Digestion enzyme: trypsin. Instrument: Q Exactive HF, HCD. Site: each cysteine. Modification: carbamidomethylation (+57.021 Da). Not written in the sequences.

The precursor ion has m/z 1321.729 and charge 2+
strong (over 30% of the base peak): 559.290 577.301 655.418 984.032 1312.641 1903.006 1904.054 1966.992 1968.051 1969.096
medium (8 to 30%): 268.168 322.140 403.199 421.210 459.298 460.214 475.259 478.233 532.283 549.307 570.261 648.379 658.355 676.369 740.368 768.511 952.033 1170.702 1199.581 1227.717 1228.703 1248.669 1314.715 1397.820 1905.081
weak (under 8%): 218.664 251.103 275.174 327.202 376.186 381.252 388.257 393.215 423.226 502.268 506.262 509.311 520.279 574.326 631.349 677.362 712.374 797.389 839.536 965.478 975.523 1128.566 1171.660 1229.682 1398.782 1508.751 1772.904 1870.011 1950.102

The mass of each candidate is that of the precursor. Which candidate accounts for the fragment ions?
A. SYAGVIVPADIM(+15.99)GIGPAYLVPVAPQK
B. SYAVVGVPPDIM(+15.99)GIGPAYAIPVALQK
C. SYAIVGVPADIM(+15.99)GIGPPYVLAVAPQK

Which one? B, SYAVVGVPPDIM(+15.99)GIGPAYAIPVALQK. Count the b and y ions that match: 4 for A, 17 for B and 3 for C.

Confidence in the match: firm, 99%
Interpreted peaks: y(19)++ = 984.032, y(6)+ = 655.418, b(6)+ = 577.301, b(6)-H2O+ = 559.290, y(12)+ = 1227.717, b(3)+ = 322.140, b(4)+ = 421.210, b(7)+ = 676.369, a(6)+ = 549.307, b(4)-H2O+ = 403.199, y(14)+ = 1397.820, b(7)-H2O+ = 658.355, y(4)+ = 459.298, y(11)+ = 1170.702, a(7)+ = 648.379, internal-IGP = 268.168, internal-PPDIM(+15.99) = 570.261, y(7)+ = 768.511, y(2)+ = 275.174, b(5)-H2O+ = 502.268, b(5)+ = 520.279, internal-PPDI = 423.226, b(2)+ = 251.103, a(4)+ = 393.215, y(3)+ = 388.257, internal-PVALQ = 509.311, y(8)+ = 839.536, y(18)+ = 1870.011, internal-AIPV = 381.252, y(19)-NH3++ = 975.523, internal-AVVG = 327.202